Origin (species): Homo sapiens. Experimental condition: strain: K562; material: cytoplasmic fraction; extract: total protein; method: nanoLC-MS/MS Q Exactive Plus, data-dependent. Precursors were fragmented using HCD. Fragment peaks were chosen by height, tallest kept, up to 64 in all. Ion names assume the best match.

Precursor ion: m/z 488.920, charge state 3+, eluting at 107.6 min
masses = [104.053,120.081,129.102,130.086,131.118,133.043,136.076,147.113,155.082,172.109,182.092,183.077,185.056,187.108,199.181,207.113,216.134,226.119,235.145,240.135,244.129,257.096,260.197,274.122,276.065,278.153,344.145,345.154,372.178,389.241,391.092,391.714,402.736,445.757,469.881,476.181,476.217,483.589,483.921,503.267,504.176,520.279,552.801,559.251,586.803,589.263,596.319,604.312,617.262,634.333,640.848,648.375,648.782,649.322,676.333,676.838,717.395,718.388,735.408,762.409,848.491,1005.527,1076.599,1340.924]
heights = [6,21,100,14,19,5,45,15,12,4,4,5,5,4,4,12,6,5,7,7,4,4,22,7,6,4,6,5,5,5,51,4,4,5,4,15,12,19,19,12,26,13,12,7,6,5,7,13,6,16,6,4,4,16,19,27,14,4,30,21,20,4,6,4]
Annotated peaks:
260.20  y2
389.24  y3
520.28  y4
648.38  y5
735.41  y6
848.49  y7
1076.60  y9
596.32  y10^2
676.33  y11^2
274.12  b2
504.18  b4
617.26  b5
717.40  y6-18
476.18  a4
589.26  a5
344.15  int. DDL
391.09  int. C(+57.02)DD
476.22  int. SKME
104.05  immonium M
133.04  immonium C(cam)
676.84  y11^2 isotope
Peptide matches:
  IC(+57.02)DDLISKMEKI [0.99]
Molecular formula: C62H109N15O21S2 | Intensity explained: 38% | Bond coverage: 10 of 11 | Protein match: Transforming acidic coiled-coil-containing protein 3 (TACC3, Q9Y6A5) | Location: 827-838 | Protein's organism: Homo sapiens | Precursor neutral mass: 1463.738 Da | Stretches of unproven order: K11-I12